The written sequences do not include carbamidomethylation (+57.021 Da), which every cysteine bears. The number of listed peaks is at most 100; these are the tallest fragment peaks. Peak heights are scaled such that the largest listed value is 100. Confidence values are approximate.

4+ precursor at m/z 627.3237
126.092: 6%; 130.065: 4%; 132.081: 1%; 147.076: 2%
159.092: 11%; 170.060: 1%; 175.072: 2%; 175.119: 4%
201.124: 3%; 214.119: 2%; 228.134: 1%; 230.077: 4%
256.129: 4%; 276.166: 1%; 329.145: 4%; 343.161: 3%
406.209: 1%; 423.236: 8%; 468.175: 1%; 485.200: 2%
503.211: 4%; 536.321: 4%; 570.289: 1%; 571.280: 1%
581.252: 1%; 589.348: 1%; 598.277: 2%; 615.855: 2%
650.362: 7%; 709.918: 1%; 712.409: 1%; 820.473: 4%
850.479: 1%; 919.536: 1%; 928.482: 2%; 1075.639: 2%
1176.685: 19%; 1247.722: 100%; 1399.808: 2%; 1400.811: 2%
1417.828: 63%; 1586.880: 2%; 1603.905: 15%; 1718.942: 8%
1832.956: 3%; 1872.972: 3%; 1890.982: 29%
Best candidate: SSVNDIGDDWK[Acetyl]ATRVGINIFTR
Certainty: 0.80
Also possible: another sequence or form - 0.20
Precursor neutral mass: 2505.266 Da
Peak annotations: 1247.722 [y11], 1417.828 [y12], 1890.982 [y16], 1176.685 [y10], 1603.905 [y13], 159.092 [imm. W], 423.236 [y3], 1718.942 [y14], 650.362 [y5], 126.092 [imm. K(ac)-NH3], 256.129 [b3-H2O], 820.473 [y7], 503.211 [b5], 329.145 [int. VND], 175.119 [y1], 536.321 [y4], 230.077 [int. ND], 1872.972 [y16-H2O], 343.161 [int. NDI], 175.072 [b2], 1400.811 [y12-NH3], 1075.639 [y9], 1586.880 [y13-NH3], 615.855 [y11-NH3^2+], 1399.808 [y12-H2O], 214.119 [int. VN], 147.076 [a2], 485.200 [b5-H2O], 276.166 [y2], 919.536 [y8], 406.209 [y3-NH3], 228.134 [int. IN]

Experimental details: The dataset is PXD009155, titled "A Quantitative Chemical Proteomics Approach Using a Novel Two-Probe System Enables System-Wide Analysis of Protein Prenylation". Species listed for the study: Homo sapiens and Mus musculus. Enzymatic digestion was performed using trypsin. Recorded on Q Exactive.